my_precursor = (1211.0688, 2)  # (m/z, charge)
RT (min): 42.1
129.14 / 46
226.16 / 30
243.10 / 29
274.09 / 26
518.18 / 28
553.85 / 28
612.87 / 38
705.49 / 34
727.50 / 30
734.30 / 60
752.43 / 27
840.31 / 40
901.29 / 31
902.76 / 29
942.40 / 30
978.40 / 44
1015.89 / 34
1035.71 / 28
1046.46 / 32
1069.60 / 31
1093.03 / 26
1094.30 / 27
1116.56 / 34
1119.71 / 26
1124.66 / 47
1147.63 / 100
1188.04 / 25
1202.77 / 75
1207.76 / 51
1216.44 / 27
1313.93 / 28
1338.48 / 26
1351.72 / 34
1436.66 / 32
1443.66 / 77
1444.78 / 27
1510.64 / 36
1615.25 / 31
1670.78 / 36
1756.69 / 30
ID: SPVFSFSPEPGAGDEARGGGSPTSK
Confidence: 90%
Competing matches: nothing close
Modifications: none | Theoretical neutral mass: 2420.1244 Da | Explained intensity: 27% | Bond coverage: 6 of 24 | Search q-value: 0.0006 | Precursor neutral mass: 2420.123 Da | Stretches of unproven order: S1-V3, F4-S5, P8-E9, P10-D14, E15-K25
Peak assignments:
129.14 / 46 "y1-H2O"
226.16 / 30 "n/a"
243.10 / 29 "n/a"
274.09 / 26 "n/a"
518.18 / 28 "b5"
553.85 / 28 "n/a"
612.87 / 38 "n/a"
705.49 / 34 "n/a"
727.50 / 30 "n/a"
734.30 / 60 "b7-H2O"
752.43 / 27 "b7"
840.31 / 40 "n/a"
901.29 / 31 "n/a"
902.76 / 29 "n/a"
942.40 / 30 "n/a"
978.40 / 44 "b9"
1015.89 / 34 "n/a"
1035.71 / 28 "n/a"
1046.46 / 32 "y11"
1069.60 / 31 "y22^2"
1093.03 / 26 "n/a"
1094.30 / 27 "n/a"
1116.56 / 34 "n/a"
1119.71 / 26 "n/a"
1124.66 / 47 "n/a"
1147.63 / 100 "n/a"
1188.04 / 25 "n/a"
1202.77 / 75 "n/a"
1207.76 / 51 "n/a"
1216.44 / 27 "n/a"
1313.93 / 28 "n/a"
1338.48 / 26 "n/a"
1351.72 / 34 "n/a"
1436.66 / 32 "n/a"
1443.66 / 77 "y16"
1444.78 / 27 "y16 iso1"
1510.64 / 36 "n/a"
1615.25 / 31 "n/a"
1670.78 / 36 "n/a"
1756.69 / 30 "y19"

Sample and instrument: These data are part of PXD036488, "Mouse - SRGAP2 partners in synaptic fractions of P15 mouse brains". Species sampled: Mus musculus. The sample: strain: Swiss; material: brain synaptic membrane fraction; time: postnatal day 15; extract: co-immunoprecipitation, on-bead tryptic digest. For digestion, trypsin was used. Mass spectrometer Orbitrap Fusion, fragmentation HCD. Expect fragment mass errors of up to 0.5 m/z.